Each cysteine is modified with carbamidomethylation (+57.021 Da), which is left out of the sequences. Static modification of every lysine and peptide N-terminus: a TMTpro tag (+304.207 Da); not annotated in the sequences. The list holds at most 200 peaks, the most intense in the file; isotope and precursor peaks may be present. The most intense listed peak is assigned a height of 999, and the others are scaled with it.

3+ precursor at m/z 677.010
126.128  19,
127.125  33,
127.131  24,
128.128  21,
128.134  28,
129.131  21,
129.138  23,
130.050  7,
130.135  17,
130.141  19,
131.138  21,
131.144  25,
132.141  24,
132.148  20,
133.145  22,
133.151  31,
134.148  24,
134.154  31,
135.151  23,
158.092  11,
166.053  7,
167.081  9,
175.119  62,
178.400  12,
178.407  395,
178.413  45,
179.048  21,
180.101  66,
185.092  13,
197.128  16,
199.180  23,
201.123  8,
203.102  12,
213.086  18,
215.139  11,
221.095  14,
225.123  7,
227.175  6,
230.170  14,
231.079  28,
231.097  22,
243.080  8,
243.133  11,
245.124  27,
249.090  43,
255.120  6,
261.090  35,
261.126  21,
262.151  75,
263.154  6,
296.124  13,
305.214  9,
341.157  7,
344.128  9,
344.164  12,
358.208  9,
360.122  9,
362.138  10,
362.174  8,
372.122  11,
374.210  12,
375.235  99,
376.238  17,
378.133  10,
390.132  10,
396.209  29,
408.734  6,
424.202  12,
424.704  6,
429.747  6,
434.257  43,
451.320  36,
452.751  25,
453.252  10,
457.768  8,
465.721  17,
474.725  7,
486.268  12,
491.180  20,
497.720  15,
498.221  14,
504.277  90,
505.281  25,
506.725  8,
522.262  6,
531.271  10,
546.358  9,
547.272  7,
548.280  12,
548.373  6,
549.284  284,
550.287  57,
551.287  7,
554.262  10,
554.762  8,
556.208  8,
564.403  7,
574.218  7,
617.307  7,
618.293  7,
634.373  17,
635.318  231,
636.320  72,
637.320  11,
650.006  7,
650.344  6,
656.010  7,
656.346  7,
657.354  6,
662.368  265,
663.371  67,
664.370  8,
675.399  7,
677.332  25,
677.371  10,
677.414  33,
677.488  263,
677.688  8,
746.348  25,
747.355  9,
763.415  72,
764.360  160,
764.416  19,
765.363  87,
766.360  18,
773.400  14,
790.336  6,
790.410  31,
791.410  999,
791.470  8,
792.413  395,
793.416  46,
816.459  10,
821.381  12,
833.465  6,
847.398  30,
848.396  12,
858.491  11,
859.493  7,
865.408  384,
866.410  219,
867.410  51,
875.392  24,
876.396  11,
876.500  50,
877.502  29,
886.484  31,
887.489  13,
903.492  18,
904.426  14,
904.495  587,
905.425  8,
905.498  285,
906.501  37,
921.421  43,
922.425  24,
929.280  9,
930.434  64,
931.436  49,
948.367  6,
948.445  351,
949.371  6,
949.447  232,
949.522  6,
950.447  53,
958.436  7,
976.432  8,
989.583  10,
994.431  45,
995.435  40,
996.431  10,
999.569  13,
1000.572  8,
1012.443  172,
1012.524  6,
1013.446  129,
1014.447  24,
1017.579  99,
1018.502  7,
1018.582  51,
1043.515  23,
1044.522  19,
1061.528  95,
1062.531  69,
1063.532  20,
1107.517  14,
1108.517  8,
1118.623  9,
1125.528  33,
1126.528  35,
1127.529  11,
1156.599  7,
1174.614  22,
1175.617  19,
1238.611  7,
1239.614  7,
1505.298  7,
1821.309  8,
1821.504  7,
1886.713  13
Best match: EDLELIM[+15.9949]TEMEISR
Certainty: 99%
Modifications: oxidation on M7
Elemental formula: C79[13C]7H146N18[15N]2O31S2
Calculated monoisotopic mass: 2028.0080 Da
Backbone bonds with an ion: 13 of 13
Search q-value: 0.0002
Protein: Huntingtin-interacting protein K (HYPK, Q9NX55)
Taxon: Homo sapiens
Stretches of unproven order: none
Peak labels: [(126.128, "tag reporter"), (127.125, "tag reporter"), (127.131, "tag reporter"), (128.128, "tag reporter"), (128.134, "tag reporter"), (129.131, "tag reporter"), (129.138, "tag reporter"), (130.135, "tag reporter"), (130.141, "tag reporter"), (131.138, "tag reporter"), (131.144, "tag reporter"), (132.141, "tag reporter"), (132.148, "tag reporter"), (133.145, "tag reporter"), (133.151, "tag reporter"), (134.148, "tag reporter"), (134.154, "tag reporter"), (135.151, "tag reporter"), (158.092, "y1-NH3"), (175.119, "y1"), (199.180, "int. LI-CO"), (201.123, "int. IS"), (203.102, "int. TE-CO"), (213.086, "int. TE-H2O"), (215.139, "int. LE-CO"), (221.095, "int. M[+15.9949]T-CO"), (225.123, "int. LE-H2O"), (227.175, "int. LI"), (231.079, "int. M[+15.9949]T-H2O"), (231.097, "int. TE"), (243.080, "int. EM-H2O"), (243.133, "int. LE"), (245.124, "y2-NH3"), (249.090, "int. M[+15.9949]T"), (261.090, "int. EM"), (261.126, "int. IM[+15.9949]"), (262.151, "y2"), (263.154, "y2 isotope"), (305.214, "cleaved tag"), (344.128, "int. TEM-H2O"), (344.164, "int. IM[+15.9949]T-H2O"), (358.208, "y3-NH3"), (360.122, "int. M[+15.9949]TE-H2O"), (362.138, "int. TEM"), (362.174, "int. IM[+15.9949]T"), (372.122, "int. EME-H2O"), (374.210, "int. LIM[+15.9949]"), (375.235, "y3"), (376.238, "y3 isotope"), (378.133, "int. M[+15.9949]TE"), (390.132, "int. EME"), (424.202, "y7-H2O^2"), (424.704, "y7-H2O^2 isotope"), (434.257, "b1"), (474.725, "y8-CH4SO^2"), (486.268, "y4-H2O"), (491.180, "int. TEME"), (497.720, "y8-H2O^2"), (498.221, "y8-H2O^2 isotope"), (504.277, "y4"), (505.281, "y4 isotope"), (506.725, "y8^2"), (531.271, "b2-H2O"), (549.284, "b2"), (550.287, "b2 isotope"), (551.287, "b2 2nd isotope"), (554.262, "y9-H2O^2"), (554.762, "y9-H2O^2 isotope"), (617.307, "y5-H2O"), (618.293, "y5-NH3"), (634.373, "a3"), (635.318, "y5"), (636.320, "y5 isotope"), (637.320, "y5 2nd isotope"), (662.368, "b3"), (663.371, "b3 isotope"), (664.370, "b3 2nd isotope"), (746.348, "y6-H2O"), (747.355, "y6-H2O isotope"), (763.415, "a4"), (764.360, "y6"), (764.416, "a4 isotope"), (765.363, "y6 isotope"), (766.360, "y6 2nd isotope"), (773.400, "b4-H2O"), (791.410, "b4"), (792.413, "b4 isotope"), (793.416, "b4 2nd isotope"), (847.398, "y7-H2O"), (848.396, "y7-H2O isotope"), (865.408, "y7"), (866.410, "y7 isotope"), (867.410, "y7 2nd isotope"), (876.500, "a5"), (877.502, "a5 isotope"), (886.484, "b5-H2O"), (887.489, "b5-H2O isotope"), (904.495, "b5"), (905.498, "b5 isotope"), (906.501, "b5 2nd isotope"), (948.445, "y8-CH4SO"), (949.447, "y8-CH4SO isotope"), (950.447, "y8-CH4SO 2nd isotope"), (989.583, "a6"), (994.431, "y8-H2O"), (995.435, "y8-H2O isotope"), (996.431, "y8-H2O 2nd isotope"), (999.569, "b6-H2O"), (1000.572, "b6-H2O isotope"), (1012.443, "y8"), (1013.446, "y8 isotope"), (1014.447, "y8 2nd isotope"), (1017.579, "b6"), (1018.582, "b6 isotope"), (1061.528, "y9-CH4SO"), (1062.531, "y9-CH4SO isotope"), (1063.532, "y9-CH4SO 2nd isotope"), (1107.517, "y9-H2O"), (1108.517, "y9-H2O isotope"), (1125.528, "y9"), (1126.528, "y9 isotope"), (1127.529, "y9 2nd isotope"), (1174.614, "y10-CH4SO"), (1175.617, "y10-CH4SO isotope"), (1238.611, "y10"), (1239.614, "y10 isotope")]

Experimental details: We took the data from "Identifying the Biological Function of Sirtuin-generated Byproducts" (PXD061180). The origin of the sample is Homo sapiens. Sample conditions: strain: HCT116; material: cell lysate; extract: soluble fraction after 48-58 °C heat gradient; multiplexed treatments: water control, O-acetyl-ADP-ribose, ADP-ribose, nicotinamide, NAD, AMP (1 mM each). Proteolysis was carried out with trypsin. Note that the data were acquired on Orbitrap Fusion Lumos with HCD fragmentation.